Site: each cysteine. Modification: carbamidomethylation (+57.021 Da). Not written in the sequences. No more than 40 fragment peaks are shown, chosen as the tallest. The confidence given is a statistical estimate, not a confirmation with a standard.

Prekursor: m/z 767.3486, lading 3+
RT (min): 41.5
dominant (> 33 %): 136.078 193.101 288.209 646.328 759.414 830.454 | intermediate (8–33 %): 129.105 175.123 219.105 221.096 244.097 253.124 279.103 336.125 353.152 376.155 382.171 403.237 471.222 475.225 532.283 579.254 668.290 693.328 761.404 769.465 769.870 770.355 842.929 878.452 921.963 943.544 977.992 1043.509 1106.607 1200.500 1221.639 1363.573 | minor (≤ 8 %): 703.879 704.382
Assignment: HDQ[Deamidated]YAYDGKDYIALNEDLR - 60% or HDQYAYDGKDYIALNEDLR picked at isotope +1 - 30%
Either deamidation, or the instrument picked a heavier isotope.
Protein's organism: Homo sapiens
Identified fragments, assuming the first:
136.078 → immonium Y
175.123 → y1+
288.209 → y2+
336.125 → int YDG
403.237 → y3+
532.283 → y4+
646.328 → y5+
703.879 → y12++
704.382 → y12++ isotope
759.414 → y6+
830.454 → y7+
842.929 → y14++
878.452 → y15++
943.544 → y8+
1106.607 → y9+
1221.639 → y10+

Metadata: Material from Homo sapiens was analysed. Ions fragmented via HCD.